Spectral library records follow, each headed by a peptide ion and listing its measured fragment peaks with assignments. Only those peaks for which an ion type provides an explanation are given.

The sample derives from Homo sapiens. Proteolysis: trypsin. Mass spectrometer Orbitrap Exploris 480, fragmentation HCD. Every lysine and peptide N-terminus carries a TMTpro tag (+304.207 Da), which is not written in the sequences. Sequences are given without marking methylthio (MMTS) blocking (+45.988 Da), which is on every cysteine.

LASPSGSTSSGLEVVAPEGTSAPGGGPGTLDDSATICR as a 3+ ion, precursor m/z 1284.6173
169.097 11 internal AP
175.119 15 y1
199.108 11 internal PE-28
212.103 11 internal PGG
227.103 23 internal PE
269.125 15 internal PGGG
284.125 19 internal PEG
305.215 14 cleaved tag
324.116 21 y2
385.173 19 internal PEGT
390.304 11 a1
418.299 32 b1
489.336 49 b2
576.368 100 b3
696.317 65 y6
760.455 30 b5
781.852 13 y16^2
782.352 17 y16^2 M+1
811.345 49 y7
817.472 23 b6
904.506 38 b7
926.371 17 y8
1005.554 25 b8
1039.455 21 y9
1092.589 10 b9
1179.619 12 b10
1236.646 19 b11
1294.583 19 y12
1349.731 16 b12
1351.598 17 y13
1408.616 12 y14
1465.643 22 y15
1478.775 17 b13
1562.690 58 y16
1577.836 20 b14
1676.899 18 b15
2104.939 22 y22
Assignment confidence: secure, 99%